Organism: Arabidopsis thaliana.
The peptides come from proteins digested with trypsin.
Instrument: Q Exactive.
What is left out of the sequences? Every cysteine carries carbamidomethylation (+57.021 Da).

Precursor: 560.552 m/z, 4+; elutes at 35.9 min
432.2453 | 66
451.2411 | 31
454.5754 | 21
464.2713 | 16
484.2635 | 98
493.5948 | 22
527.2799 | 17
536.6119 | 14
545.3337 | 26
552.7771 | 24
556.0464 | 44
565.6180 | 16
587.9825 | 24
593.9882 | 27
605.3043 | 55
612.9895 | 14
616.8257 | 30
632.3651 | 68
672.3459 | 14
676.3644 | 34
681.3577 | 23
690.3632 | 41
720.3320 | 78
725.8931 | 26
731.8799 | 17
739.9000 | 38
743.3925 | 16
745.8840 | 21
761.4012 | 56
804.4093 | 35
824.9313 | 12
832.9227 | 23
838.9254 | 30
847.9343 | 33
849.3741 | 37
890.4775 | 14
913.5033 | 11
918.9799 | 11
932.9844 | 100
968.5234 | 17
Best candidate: ARVYDDEVRKFVESLGVEK
Reliability: 0.99
Alternative assignments: none
Mods: none; Elemental formula: C99H159N27O32; Residues the ladder does not order: A1-D5, V8-R9, V17-K19
Explained peaks: y4 = 432.25; y12+++ = 464.27; b12+++ = 493.59; b13+++ = 536.61; y5 = 545.33; b9++ = 552.78; prec-H2O++++ = 556.05; b14+++ = 565.62; b5 = 605.30; b10++ = 616.83; y6 = 632.37; b11-H2O++ = 681.36; b11++ = 690.36; b6 = 720.33; b12++ = 739.90; y7-H2O = 743.39; y7 = 761.40; b13++ = 804.41; b14-H2O++ = 838.93; b14++ = 847.93; b7 = 849.37; b16++ = 932.98